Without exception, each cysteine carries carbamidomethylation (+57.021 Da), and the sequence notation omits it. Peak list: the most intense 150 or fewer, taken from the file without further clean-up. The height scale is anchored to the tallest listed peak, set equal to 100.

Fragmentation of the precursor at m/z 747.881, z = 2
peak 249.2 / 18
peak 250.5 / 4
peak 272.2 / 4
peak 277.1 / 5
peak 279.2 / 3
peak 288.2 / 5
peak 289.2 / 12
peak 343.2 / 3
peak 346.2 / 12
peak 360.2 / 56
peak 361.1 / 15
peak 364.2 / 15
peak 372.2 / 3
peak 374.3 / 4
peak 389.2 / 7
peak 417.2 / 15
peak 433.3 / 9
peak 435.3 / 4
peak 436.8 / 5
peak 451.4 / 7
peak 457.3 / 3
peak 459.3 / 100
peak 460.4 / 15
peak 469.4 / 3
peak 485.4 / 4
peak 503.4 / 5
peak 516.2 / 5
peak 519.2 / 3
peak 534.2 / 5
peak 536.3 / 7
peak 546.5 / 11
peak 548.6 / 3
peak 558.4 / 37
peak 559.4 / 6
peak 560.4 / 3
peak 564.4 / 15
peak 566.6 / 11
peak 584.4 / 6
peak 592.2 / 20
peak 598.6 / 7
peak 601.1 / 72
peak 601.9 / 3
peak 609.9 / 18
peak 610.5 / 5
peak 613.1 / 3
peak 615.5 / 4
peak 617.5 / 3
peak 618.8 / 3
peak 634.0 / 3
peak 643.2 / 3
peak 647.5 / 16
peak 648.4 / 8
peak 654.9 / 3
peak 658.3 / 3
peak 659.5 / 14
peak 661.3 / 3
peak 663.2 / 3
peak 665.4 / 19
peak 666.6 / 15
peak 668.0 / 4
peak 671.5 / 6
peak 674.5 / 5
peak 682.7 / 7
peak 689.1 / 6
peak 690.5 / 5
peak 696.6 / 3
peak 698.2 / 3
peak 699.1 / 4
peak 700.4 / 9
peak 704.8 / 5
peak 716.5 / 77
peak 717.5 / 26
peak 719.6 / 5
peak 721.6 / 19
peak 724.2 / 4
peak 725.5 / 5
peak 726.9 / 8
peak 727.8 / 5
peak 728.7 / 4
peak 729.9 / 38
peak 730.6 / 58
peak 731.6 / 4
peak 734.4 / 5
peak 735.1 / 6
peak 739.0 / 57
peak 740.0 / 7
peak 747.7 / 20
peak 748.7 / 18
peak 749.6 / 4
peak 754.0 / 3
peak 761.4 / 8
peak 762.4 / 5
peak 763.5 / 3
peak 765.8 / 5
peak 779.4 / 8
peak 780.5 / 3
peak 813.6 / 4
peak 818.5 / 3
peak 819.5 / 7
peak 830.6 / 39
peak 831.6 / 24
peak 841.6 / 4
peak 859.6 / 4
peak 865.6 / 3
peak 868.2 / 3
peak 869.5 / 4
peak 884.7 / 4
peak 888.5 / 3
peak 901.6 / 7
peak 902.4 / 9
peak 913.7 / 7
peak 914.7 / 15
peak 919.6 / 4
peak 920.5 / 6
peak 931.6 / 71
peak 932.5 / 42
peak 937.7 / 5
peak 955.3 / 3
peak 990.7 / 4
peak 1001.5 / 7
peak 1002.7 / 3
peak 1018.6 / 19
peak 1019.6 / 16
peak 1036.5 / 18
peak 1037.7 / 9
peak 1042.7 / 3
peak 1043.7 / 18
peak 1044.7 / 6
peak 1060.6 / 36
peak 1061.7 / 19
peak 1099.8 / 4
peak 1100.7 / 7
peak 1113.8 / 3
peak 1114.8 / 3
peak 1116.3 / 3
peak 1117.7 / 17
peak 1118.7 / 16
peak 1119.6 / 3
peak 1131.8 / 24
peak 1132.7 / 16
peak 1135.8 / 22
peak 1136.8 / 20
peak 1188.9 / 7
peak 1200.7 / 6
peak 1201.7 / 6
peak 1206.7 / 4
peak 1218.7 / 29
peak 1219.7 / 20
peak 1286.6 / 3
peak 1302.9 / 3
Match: YLSAETNGTVVANR
Match confidence: 0.99
Molecular formula: C63H103N19O23
Theoretical neutral mass: 1493.7474 Da
Bond coverage: 11 of 13
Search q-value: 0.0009
Peak identities: 289.2 [y2+ +NR], 360.2 [y3+ +A], 459.3 [y4+ +V], 558.4 [y5+ +V], 659.5 [y6+ +T], 716.5 [y7+ +G], 830.6 [y8+ +N], 931.6 [y9+ +T], 1060.6 [y10+ +E], 566.6 [y11++ +A], 1218.7 [y12+ +S], 609.9 [y12++], 277.1 [b2+ +YL], 364.2 [b3+ +S], 435.3 [b4+ +A], 564.4 [b5+ +E], 665.4 [b6+ +T], 779.4 [b7+ +N], 1036.5 [b10+ +GTV], 1135.8 [b11+ +V], 1206.7 [b12+ +A], 272.2 [y2-NH3+], 343.2 [y3-NH3+], 1042.7 [y10-H2O+], 1200.7 [y12-H2O+], 346.2 [b3-H2O+], 417.2 [b4-H2O+], 761.4 [b7-H2O+], 818.5 [b8-H2O+], 819.5 [b8-NH3+], 920.5 [b9-NH3+], 1018.6 [b10-H2O+], 1117.7 [b11-H2O+], 249.2 [a2+], 536.3 [a5+], 739.0 [prec-H2O++], 361.1 [y3+ 13C], 460.4 [y4+ 13C], 559.4 [y5+ 13C], 717.5 [y7+ 13C], 780.5 [b7+ 13C], 831.6 [y8+ 13C], 932.5 [y9+ 13C], 1037.7 [b10+ 13C], 1061.7 [y10+ 13C], 1136.8 [b11+ 13C], 1219.7 [y12+ 13C]

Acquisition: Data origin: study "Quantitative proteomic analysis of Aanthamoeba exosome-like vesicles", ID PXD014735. Sample organism: Acanthamoeba castellanii. Proteins were subjected to digestion with trypsin. Instrument: LTQ Orbitrap; fragmentation: CID. The fragment scans are low resolution (about ±0.5 m/z).